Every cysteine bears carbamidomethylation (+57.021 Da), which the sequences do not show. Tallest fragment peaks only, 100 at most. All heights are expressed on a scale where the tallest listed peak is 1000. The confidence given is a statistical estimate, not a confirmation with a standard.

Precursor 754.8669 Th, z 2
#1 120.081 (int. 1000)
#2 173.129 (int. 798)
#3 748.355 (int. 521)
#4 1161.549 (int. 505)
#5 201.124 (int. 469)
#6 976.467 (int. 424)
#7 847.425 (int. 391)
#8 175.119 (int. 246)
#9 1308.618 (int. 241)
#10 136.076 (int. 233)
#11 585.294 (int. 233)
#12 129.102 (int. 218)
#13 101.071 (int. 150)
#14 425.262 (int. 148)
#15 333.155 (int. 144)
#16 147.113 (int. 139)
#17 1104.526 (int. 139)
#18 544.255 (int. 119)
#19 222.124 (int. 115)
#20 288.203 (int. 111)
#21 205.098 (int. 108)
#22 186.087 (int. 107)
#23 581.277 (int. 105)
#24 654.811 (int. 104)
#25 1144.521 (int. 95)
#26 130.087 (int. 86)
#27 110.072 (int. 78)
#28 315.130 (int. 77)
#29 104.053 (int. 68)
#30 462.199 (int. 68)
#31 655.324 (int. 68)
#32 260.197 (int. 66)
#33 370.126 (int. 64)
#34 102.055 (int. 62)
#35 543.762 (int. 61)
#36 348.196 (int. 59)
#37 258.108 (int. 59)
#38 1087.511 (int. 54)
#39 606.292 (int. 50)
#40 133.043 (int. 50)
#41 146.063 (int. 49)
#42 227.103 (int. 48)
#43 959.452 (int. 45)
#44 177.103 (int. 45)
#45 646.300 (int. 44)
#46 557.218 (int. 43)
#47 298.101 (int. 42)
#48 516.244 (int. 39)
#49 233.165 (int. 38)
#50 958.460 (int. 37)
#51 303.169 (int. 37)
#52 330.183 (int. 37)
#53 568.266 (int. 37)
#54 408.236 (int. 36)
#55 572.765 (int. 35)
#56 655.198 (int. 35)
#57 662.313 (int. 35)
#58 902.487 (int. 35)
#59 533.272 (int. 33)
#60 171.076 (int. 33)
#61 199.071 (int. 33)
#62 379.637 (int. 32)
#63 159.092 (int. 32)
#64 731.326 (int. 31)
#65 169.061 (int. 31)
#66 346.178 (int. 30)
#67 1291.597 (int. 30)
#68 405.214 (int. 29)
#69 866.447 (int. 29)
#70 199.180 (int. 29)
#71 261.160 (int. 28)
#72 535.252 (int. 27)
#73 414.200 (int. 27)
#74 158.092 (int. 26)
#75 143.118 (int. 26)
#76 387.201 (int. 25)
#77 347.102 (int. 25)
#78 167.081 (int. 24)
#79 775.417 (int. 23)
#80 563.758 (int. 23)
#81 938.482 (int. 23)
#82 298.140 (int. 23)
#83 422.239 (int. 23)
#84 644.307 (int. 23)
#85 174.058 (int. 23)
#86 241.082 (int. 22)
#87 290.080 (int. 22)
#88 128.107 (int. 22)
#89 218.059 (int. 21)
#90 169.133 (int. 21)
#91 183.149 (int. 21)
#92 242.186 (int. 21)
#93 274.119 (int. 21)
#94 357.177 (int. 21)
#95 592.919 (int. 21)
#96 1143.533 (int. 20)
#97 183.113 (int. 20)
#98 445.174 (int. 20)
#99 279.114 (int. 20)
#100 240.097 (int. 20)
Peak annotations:
mz,ion
175.12,y1 +R
288.20,y2 +L
425.26,y3 +H
585.29,y4 +C
748.36,y5 +Y
847.43,y6 +V
976.47,y7 +E
1104.53,y8 +Q
1161.55,y9 +G
581.28,y9(2+)
1308.62,y10 +F
654.81,y10(2+)
201.12,b2 +SL
405.21,b4 +FG
533.27,b5 +Q
662.31,b6 +E
158.09,y1-NH3
408.24,y3-NH3
568.27,y4-NH3
731.33,y5-NH3
958.46,y7-H2O
543.76,y8-H2O(2+)
544.26,y8-NH3(2+)
1143.53,y9-H2O
1144.52,y9-NH3
572.77,y9-NH3(2+)
1291.60,y10-NH3
646.30,y10-NH3(2+)
183.11,b2-H2O
330.18,b3-H2O
387.20,b4-H2O
516.24,b5-NH3
644.31,b6-H2O
173.13,a2
177.10,internal-FG-CO
186.09,internal-GQ
205.10,internal-FG
233.17,internal-LF-CO
240.10,internal-QE-H2O
258.11,internal-QE
261.16,internal-LF
315.13,internal-GQE
333.16,internal-FGQ
357.18,internal-QEV
414.20,internal-GQEV
462.20,internal-FGQE
101.07,imm(Q)
102.06,imm(E)
110.07,imm(H)
120.08,imm(F)
133.04,imm(C(cam))
136.08,imm(Y)
Best match: SLFGQEVYCHLR
Confidence in the match: confident, 99%
Mods: only the fixed ones | Elemental formula: C67H101N19O19S | Error: -3.3 ppm | Bond coverage: 10 of 11 | Source protein: Cytosolic 10-formyltetrahydrofolate dehydrogenase (ALDH1L1, O75891) | Protein positions: 9-20 | Species: Homo sapiens

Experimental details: The specimen is from Homo sapiens. The sample: material: liver tissue; method: LC-MS/MS, Q Exactive HF. The technique used to fragment the peptides was HCD.